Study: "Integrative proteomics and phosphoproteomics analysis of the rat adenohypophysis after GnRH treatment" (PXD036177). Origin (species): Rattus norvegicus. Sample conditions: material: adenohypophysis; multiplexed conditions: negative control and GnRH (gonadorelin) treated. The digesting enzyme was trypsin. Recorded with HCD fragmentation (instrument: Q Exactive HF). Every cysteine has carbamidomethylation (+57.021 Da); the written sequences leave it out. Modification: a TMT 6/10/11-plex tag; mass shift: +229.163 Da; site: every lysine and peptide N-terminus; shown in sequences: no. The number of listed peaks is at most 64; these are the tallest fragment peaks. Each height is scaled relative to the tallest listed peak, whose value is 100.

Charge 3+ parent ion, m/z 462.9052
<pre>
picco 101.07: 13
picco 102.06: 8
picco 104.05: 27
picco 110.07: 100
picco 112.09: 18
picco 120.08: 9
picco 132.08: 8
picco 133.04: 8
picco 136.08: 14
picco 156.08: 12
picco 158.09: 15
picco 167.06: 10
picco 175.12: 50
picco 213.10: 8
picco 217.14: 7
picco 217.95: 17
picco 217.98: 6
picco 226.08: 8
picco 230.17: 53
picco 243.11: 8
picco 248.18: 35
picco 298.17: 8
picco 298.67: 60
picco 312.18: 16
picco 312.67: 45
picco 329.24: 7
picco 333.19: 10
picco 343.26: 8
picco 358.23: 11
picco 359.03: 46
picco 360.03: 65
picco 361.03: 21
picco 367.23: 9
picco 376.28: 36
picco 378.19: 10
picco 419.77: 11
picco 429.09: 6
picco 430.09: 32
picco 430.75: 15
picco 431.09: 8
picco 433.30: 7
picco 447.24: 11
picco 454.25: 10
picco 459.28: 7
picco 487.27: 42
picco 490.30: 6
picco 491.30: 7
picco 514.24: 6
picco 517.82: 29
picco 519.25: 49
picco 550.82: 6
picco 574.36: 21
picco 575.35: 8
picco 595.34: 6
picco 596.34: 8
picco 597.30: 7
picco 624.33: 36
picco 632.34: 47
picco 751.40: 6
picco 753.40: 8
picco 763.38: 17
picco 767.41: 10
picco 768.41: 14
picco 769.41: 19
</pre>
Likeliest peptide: QEHMLGESAR
Chance of being right: 99%
Modified residues: only the fixed ones | Calculated monoisotopic mass: 1385.6924 Da | Error: +1.0 ppm | Matched intensity: 45% | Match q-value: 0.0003 | Source protein: Mitogen-activated protein kinase kinase kinase 4 (Map3k4, A0A8I5ZUS1) | Position in protein: 45-54
Annotated peaks:
101.07	Imm-Q
102.06	Imm-E
104.05	Imm-M
110.07	Imm-H
112.09	Imm-R-NH3
158.09	y1-NH3
175.12	y1
230.17	whole tag
312.67	b3^2
333.19	y3
358.23	b1
378.19	b4^2
459.28	a2
487.27	b2
519.25	y5
596.34	a3
624.33	b3
632.34	y6
763.38	y7